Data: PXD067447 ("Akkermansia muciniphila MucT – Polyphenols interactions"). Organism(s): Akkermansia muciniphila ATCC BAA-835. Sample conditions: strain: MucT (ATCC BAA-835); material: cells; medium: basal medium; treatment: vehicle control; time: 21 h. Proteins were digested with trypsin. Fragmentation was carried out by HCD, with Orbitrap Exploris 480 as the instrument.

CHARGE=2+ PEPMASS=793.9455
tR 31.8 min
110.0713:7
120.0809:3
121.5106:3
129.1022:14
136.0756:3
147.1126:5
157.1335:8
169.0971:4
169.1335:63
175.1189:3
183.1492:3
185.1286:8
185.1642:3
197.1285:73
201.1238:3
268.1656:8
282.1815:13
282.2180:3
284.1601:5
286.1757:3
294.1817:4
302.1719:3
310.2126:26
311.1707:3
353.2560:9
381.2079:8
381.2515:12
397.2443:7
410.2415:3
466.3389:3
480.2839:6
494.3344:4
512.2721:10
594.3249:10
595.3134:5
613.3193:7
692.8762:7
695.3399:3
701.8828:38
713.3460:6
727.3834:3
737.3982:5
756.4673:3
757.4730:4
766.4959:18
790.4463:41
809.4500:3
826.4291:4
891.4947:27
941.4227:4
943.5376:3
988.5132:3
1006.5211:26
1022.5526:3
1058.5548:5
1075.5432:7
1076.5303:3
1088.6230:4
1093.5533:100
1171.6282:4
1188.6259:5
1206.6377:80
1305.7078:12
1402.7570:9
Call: IAPVISDTPVNVSFK, 0.99
Modifications: none; Molecular formula: C73H119N17O22; Share of listed intensity explained: 86%; Backbone bonds with an ion: 12 of 14; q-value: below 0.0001; Observed mass: 1585.876 Da; Stretches of unproven order: P9-V10, V12-S13
Marked peaks: 120.0809 imm F, 129.1022 y_1-H2O, 147.1126 y_1, 157.1335 a_2, 169.0971 internal-AP, 169.1335 internal-PV-CO, 185.1286 b_2, 197.1285 internal-PV, 201.1238 internal-IS, 268.1656 internal-APV, 282.1815 b_3, 294.1817 y_2, 310.2126 internal-PVI, 311.1707 internal-PVN, 353.2560 a_4, 381.2515 b_4, 397.2443 internal-PVIS, 410.2415 internal-PVNV, 466.3389 a_5, 480.2839 y_4, 494.3344 b_5, 512.2721 internal-PVISD, 594.3249 y_5, 595.3134 y_11-NH3^2+, 613.3193 internal-PVISDT, 692.8762 y_13-H2O^2+, 701.8828 y_13^2+, 737.3982 y_14^2+, 790.4463 y_7, 891.4947 y_8, 988.5132 y_9-H2O, 1006.5211 y_9, 1075.5432 y_10-H2O, 1076.5303 y_10-NH3, 1093.5533 y_10, 1188.6259 y_11-H2O, 1206.6377 y_11, 1305.7078 y_12, 1402.7570 y_13